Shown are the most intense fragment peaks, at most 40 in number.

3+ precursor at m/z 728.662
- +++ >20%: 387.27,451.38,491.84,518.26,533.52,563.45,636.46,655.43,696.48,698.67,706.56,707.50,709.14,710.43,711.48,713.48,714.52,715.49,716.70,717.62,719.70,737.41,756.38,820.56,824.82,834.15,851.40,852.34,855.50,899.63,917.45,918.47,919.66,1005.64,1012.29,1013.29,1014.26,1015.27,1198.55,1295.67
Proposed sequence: (+304.21)-TSEDNMTDMVTHMPDR - secure, 99%
Chemical formula: C81[13C]7H143N23[15N]2O33S3; Source protein: Rho GTPase activating protein 23 (Arhgap23, F1M2D4); Residues: 1094-1109; Organism: Rattus norvegicus; Residues whose order the peaks leave open: T1-D4, T7-D8, P14-D15
Peaks accounted for:
387.27  y3
491.84  b6^2+
518.26  y4
655.43  y5
737.41  b4
756.38  y6
824.82  b12-18^2+
834.15  b12^2+
851.40  b5
852.34  b5 iso1
855.50  y7
899.63  b13^2+
1005.64  b15^2+
1198.55  b8

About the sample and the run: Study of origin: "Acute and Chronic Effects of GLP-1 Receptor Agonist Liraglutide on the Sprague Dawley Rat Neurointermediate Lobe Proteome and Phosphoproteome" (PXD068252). Species: Rattus norvegicus. Experimental condition: material: neurointermediate lobe of pituitary; strain: Sprague Dawley; fraction: 10. The peptides result from digestion with trypsin. Instrument used: Orbitrap Fusion Lumos. Fragmentation used: CID. Low-resolution MS/MS; allow 0.5 m/z on fragment masses.